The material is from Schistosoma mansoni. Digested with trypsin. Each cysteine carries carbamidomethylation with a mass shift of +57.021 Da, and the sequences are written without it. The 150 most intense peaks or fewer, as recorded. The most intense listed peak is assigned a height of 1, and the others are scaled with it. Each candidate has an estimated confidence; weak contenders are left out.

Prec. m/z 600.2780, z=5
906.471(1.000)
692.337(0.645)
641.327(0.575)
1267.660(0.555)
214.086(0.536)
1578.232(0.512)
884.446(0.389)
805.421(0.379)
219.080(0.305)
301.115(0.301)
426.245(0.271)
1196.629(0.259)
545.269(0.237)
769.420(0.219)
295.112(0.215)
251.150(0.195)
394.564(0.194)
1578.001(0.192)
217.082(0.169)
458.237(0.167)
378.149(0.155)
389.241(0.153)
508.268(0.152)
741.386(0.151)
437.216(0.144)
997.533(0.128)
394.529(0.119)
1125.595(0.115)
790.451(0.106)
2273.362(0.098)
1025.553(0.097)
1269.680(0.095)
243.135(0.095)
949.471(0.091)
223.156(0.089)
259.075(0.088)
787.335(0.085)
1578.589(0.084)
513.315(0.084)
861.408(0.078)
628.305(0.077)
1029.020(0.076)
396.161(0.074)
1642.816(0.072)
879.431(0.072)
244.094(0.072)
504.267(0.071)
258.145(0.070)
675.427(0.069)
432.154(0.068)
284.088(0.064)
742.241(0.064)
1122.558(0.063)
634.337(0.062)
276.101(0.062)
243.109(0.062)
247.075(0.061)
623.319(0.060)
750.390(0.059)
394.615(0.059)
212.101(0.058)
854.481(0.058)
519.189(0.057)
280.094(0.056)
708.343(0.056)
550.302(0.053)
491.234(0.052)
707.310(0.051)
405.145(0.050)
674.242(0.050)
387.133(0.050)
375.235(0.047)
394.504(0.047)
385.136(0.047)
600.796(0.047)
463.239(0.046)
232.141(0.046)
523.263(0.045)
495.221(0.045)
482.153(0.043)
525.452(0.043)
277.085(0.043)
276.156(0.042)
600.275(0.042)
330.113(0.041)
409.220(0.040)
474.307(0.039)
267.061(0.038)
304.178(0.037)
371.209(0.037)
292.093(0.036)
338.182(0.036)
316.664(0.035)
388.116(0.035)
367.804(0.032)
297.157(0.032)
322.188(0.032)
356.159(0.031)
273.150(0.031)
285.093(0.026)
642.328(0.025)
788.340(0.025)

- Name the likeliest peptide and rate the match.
  NADMSEEM(ox)QEDAIHIAAGAIDKHDLEK, very high

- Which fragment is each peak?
  258.145  y2-H2O
276.156  y2
284.088  b3-NH3
285.093  b3-NH3 isotope
301.115  b3
322.188  int AIH
387.133  int EM(ox)Q-H2O
389.241  y3
405.145  int EM(ox)Q
432.154  b4
437.216  int DAIH
495.221  int HDLE
504.267  y4
519.189  b5
600.275  precursor⁵⁺
623.319  y5-H2O
634.337  y12²⁺
641.327  y5
642.328  y5 isotope
769.420  y6
884.446  y7
997.533  y8
1029.020  y19-NH3²⁺
1125.595  y10
1196.629  y11
1267.660  y12

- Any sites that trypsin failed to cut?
  Total missed: 1 (after K22).

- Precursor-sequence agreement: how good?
  Error in ppm: +1.5 (calculated m/z 600.2771).

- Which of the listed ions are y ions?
  y2, y3, y4, y5, y6, y7, y8, y10, y11 and y12.

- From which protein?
  Dynein light chain (DLC, Q94758), residues 10 to 36.